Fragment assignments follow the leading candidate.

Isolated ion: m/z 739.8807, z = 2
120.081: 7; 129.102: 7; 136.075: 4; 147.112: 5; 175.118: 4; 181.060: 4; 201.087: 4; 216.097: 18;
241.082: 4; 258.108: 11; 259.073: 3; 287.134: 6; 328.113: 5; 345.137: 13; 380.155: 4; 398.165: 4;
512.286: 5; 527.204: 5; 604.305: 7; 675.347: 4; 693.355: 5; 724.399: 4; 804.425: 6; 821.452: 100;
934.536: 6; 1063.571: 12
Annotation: 821.452 = y7 | 216.097 = int(SQ) | 345.137 = int(SQE) | 1063.571 = y9 | 258.108 = int(QE) | 129.102 = y1-H2O | 120.081 = imm(F) | 934.536 = y8 | 287.134 = int(ASQ) | 804.425 = y7-NH3 | 527.204 = b5-H2O | 512.286 = int(PPGFL) | 147.112 = y1 | 201.087 = b2 | 675.347 = y12++ | 724.399 = y6 | 398.165 = b4-H2O | 136.075 = imm(Y)
Sequence: EASQELPPGFLYK 99%
Monoisotopic mass: 1477.7453 Da | Precursor mass error: +1.0 ppm | Share of listed intensity explained: 86% | Measured neutral mass: 1477.747 Da

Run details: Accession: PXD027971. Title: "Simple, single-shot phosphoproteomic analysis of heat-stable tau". Species in the dataset: Macaca mulatta and Rattus norvegicus. Sample details: material: dorsolateral prefrontal cortex; time: 7 years of age; age group: young; extract: heat-stable fraction, total lysate (unenriched). The enzyme used for digestion was trypsin. Data were collected on Q Exactive.